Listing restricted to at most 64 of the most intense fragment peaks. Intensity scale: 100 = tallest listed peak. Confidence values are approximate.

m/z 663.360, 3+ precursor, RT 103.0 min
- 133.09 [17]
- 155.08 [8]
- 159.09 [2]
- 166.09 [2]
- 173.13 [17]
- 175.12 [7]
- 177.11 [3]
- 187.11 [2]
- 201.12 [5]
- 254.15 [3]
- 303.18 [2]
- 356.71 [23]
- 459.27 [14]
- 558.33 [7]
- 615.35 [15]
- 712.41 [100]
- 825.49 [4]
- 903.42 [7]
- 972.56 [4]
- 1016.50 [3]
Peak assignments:
* 155.08 = int. PG
* 159.09 = imm. W
* 173.13 = a2
* 175.12 = y1
* 201.12 = b2
* 254.15 = int. PGV
* 303.18 = y3
* 356.71 = y8++
* 459.27 = y5
* 558.33 = y6
* 615.35 = y7
* 712.41 = y8
* 825.49 = y9
* 903.42 = b9
* 972.56 = y10
* 1016.50 = b10
Peptide: SLGSSGVWELFIPGVGVGAR (0.99)
Elemental formula: C91H142N24O26
Calculated monoisotopic mass: 1987.0527 Da
Intensity explained: 90%
Backbone bonds with an ion: 10 of 19
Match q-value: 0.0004
Measured neutral mass: 1987.058 Da
Stretches of unproven order: S1-L2, G3-E9, G16-V17, G18-A19

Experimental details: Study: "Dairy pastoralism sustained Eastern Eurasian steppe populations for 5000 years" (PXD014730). Sample details: organism: Homo sapiens (ancient); material: dental calculus; extract: demineralized, SP3 protein extraction. Peptides were generated by digestion with trypsin. Data acquired on Q Exactive.